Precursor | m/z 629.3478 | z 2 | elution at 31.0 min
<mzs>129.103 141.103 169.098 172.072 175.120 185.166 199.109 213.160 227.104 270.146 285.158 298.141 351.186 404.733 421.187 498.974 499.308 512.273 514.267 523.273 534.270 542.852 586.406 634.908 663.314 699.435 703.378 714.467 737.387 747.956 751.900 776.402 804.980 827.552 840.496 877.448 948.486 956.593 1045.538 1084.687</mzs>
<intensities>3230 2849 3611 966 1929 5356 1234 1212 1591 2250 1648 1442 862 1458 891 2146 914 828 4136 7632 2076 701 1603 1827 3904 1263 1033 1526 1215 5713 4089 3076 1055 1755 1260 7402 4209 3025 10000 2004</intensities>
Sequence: VIPATLEIMDR
How sure: confident
Modifications: none
Monoisotopic mass: 1256.6799 Da
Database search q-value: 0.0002
Protein match: Glycolate oxidase (SAMN02745219_02946, A0A1M6KQQ4)
Stretches of unproven order: V1-I2, M9-D10
Matched peaks:
* 141.103 = internal PA-CO
* 169.098 = internal PA
* 175.120 = y1
* 185.166 = a2
* 213.160 = b2
* 270.146 = internal PAT
* 421.187 = y3
* 512.273 = internal PATLE
* 514.267 = y9-H2O 2+
* 523.273 = y9 2+
* 534.270 = y4
* 663.314 = y5
* 776.402 = y6
* 877.448 = y7
* 948.486 = y8
* 1045.538 = y9

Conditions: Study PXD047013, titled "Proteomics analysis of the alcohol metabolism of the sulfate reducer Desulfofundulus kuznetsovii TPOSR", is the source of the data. The sample comes from Desulfofundulus sp. TPOSR. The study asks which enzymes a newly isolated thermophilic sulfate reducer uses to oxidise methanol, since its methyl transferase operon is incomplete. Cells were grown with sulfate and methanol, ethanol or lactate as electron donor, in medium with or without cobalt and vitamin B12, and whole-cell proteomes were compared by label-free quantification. enzyme=trypsin. The instrument in this experiment was Orbitrap Exploris 480; ions were fragmented by HCD.